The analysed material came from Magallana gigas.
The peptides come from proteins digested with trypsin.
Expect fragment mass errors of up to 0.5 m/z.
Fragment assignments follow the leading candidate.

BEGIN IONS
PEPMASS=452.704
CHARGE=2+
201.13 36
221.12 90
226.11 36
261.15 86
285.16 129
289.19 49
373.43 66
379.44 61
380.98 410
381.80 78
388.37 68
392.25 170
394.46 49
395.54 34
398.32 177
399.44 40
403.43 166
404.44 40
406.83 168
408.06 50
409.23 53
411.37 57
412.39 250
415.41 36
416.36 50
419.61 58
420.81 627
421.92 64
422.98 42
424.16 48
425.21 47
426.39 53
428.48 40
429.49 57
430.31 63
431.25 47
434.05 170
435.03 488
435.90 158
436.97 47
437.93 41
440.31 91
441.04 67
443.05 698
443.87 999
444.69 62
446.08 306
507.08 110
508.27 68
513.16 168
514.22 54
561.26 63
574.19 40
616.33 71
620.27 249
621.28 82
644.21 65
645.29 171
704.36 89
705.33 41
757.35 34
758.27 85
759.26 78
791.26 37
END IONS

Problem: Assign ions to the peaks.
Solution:
443.87 precursor-H2O^2
620.27 y5
398.32 b3
392.25 y3
513.16 b4
285.16 b2
507.08 y4
261.15 y2
758.27 b6
621.28 y5 isotope
644.21 b5
514.22 b4 isotope
399.44 b3 isotope
757.35 y6

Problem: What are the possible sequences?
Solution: M[+15.9949]HLDMNK
Estimated probability: 99%
Other possibilities: none

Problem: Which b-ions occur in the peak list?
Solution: b2, b3, b4, b5 and b6.